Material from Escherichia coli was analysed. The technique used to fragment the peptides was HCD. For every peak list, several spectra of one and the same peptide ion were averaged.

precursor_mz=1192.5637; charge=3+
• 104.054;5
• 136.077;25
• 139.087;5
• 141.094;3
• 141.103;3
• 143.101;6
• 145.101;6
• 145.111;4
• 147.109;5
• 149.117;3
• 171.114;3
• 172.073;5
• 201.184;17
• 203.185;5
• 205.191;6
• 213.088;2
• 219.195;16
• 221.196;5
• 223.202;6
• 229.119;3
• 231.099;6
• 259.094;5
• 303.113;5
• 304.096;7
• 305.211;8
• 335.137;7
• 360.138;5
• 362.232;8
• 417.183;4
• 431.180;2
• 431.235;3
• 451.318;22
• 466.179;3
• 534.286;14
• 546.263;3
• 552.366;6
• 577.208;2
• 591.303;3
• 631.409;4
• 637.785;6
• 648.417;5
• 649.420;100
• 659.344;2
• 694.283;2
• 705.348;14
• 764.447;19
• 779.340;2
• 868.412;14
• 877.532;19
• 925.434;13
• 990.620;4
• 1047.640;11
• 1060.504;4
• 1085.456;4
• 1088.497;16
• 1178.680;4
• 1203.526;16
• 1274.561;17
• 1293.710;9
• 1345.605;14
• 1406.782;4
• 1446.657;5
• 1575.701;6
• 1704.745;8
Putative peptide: (+304.21)-GGDGNYGYN(+0.98)AATEEYGNMIDMGILDPTK(+304.21)
Estimated confidence: near certain, 99%
Protein: Chaperonin GroEL (groEL, P0A6F5); Organism: Escherichia coli; Residues whose order the peaks leave open: G2-D3, Y15-M18
Annotated peaks: 451.318 = y1; 552.366 = y2; 649.420 = y3; 764.447 = y4; 877.532 = y5; 990.620 = y6; 1047.640 = y7; 1178.680 = y8; 1293.710 = y9; 1406.782 = y10; 362.232 = b1; 534.286 = b3; 591.303 = b4; 705.348 = b5; 868.412 = b6; 925.434 = b7; 1088.497 = b8; 1203.526 = b9; 1274.561 = b10; 1345.605 = b11; 1446.657 = b12; 1575.701 = b13; 1704.745 = b14; 631.409 = y3-H2O; 1060.504 = a8; 171.114 = internal GI; 172.073 = internal GN; 213.088 = internal DP; 229.119 = internal ID; 231.099 = internal TE; 259.094 = internal EE; 303.113 = internal GNM; 304.096 = internal DMG; 335.137 = internal GNY; 360.138 = internal TEE; 417.183 = internal IDMG; 431.180 = internal ATEE; 466.179 = internal YGNM; 104.054 = imm. M; 136.077 = imm. Y; 305.211 = intact tag